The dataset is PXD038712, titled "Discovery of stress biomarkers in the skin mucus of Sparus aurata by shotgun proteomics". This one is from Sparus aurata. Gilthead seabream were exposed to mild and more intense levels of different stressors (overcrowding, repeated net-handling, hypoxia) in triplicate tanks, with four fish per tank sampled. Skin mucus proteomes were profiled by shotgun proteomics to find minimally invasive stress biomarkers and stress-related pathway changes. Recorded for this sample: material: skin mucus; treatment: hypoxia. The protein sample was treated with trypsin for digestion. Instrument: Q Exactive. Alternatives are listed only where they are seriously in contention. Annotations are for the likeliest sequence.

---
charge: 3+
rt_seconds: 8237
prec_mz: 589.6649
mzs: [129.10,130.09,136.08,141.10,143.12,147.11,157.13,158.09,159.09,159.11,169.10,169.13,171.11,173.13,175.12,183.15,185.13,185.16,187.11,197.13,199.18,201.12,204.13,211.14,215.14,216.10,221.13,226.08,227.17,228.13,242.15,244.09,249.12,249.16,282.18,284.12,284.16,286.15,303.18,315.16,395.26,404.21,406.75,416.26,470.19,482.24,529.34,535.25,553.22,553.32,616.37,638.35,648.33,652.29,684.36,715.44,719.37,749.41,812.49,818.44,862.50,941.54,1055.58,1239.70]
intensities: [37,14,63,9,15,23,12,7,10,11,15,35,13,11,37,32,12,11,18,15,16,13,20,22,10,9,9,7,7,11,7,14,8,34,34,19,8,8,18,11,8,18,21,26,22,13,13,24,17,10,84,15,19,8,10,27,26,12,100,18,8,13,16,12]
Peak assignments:
y1+ +R 175.12
y2+ +Q 303.18
y3+ +L 416.26
y4+ +L 529.34
y5+ +S 616.37
y6+ +V 715.44
y7+ +P 812.49
y7++ 406.75
y8+ +E 941.54
y9+ +N 1055.58
y11+ +AL 1239.70
b2+ +VS 187.11
y1-NH3+ 158.09
y2-NH3+ 286.15
b2-H2O+ 169.10
a2+ 159.11
internal PIA 282.18
internal PVS 284.16
internal PIAL 395.26
internal PIALNE 638.35
Peptide candidates:
1. VSMPIALNEPVSLLQR, probability 0.99
Elemental formula: C78H135N21O23S
Calculated monoisotopic mass: 1765.9760 Da
Precursor mass error: -1.8 ppm
Intensity explained: 40%
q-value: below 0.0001
Species: Sparus aurata
Another precursor seems to contribute: LYPADADTVVAIMAEGK [z=3] - y1+ 147.11, y2+ 204.13, y4+ 404.21, y5+ 535.25, y6+ 648.33, y7+ 719.37, y8+ 818.44